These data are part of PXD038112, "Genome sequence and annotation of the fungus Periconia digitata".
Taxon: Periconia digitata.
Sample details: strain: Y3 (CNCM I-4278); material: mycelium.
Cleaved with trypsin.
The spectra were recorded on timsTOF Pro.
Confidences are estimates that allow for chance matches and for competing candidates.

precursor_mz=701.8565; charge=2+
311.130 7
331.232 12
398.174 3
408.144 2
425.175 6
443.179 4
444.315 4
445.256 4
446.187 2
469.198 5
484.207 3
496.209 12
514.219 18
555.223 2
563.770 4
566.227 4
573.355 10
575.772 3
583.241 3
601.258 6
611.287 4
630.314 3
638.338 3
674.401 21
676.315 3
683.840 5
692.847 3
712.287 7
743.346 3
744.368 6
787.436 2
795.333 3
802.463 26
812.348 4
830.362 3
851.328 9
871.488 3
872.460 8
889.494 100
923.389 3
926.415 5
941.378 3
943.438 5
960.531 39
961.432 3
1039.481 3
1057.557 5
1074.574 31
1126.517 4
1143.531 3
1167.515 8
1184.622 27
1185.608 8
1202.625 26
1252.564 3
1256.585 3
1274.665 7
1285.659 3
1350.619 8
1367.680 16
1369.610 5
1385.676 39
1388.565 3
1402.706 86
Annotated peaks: 331.23: y3+ +AIK, 444.32: y4+ +L, 573.36: y5+ +E, 674.40: y6+ +T, 802.46: y7+ +Q, 889.49: y8+ +S, 445.26: y8++, 960.53: y9+ +A, 1074.57: y10+ +N, 1202.63: y11+ +Q, 443.18: b4+, 514.22: b5+ +A, 601.26: b6+ +S, 830.36: b8+ +QT, 1143.53: b11+ +ELA, 1256.59: b12+ +I, 871.49: y8-H2O+, 872.46: y8-NH3+, 1057.56: y10-NH3+, 1184.62: y11-H2O+, 1185.61: y11-NH3+, 311.13: b3-H2O+, 425.18: b4-H2O+, 496.21: b5-H2O+, 583.24: b6-H2O+, 712.29: b7-NH3+, 812.35: b8-H2O+, 941.38: b9-H2O+, 1126.52: b11-NH3+, 692.85: precursor-H2O++, 1402.71: precursor+, 446.19: int. SQTE
Peptide matches:
* EAQNASQTELAIK (99%)
PTMs: none | Elemental formula: C58H99N17O23 | Precursor mass error: -8.2 ppm | Share of listed intensity explained: 74% | Cleavages seen: 11 of 12 | From protein: Uncharacterized protein (PDIGIT_LOCUS5132, A0A9W4UD41) | Taxon: Periconia digitata | Measured neutral mass: 1401.698 Da | Order taken from the database: E1-A2